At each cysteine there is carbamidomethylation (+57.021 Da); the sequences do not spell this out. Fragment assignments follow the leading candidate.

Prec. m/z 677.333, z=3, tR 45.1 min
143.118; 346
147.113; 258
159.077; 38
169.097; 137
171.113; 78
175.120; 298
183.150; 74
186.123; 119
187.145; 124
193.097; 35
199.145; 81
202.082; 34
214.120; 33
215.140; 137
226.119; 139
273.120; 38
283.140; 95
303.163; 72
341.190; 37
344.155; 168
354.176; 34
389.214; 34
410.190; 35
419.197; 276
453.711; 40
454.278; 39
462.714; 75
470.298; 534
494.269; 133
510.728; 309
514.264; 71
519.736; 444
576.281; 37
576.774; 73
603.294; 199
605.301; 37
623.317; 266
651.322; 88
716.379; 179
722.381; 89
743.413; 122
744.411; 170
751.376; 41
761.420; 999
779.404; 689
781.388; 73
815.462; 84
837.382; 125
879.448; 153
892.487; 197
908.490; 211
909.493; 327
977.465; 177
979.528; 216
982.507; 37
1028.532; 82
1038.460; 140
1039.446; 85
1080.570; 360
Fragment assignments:
147.11  y1+ +K
389.21  y4+ +AGN
879.45  y8+
514.26  b4+
651.32  b5+ +H
837.38  b7+ +AD
419.20  b7++
462.71  b8++ +S
1038.46  b9+ +N
519.74  b9++
576.28  b10++ +I
603.29  y6-CH4SO+
716.38  y7-CH4SO+
410.19  b7-H2O++
453.71  b8-H2O++
510.73  b9-H2O++
215.14  a2+
Proposed sequence: ELRDHADSNIVIM(+15.99)MAGNK [0.60]; else ELRDHADSNIVIMM(+15.99)AGNK [0.30]
The fragments leave the site open.
Neutral mass: 2028.977 Da

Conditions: Organism of origin: Arabidopsis thaliana. Conditions of this sample: strain: Col-0; material: roots; treatment: naphthyl acetic acid; dose: 5 µM; time: 3 days after treatment (17 days growth); medium: 0.3x Murashige and Skoog, 1% sucrose, liquid; extract: anti-GFP co-immunoprecipitation of crosslinked microsomes. Protease: trypsin. The mass spectrometer used for acquisition was Q Exactive.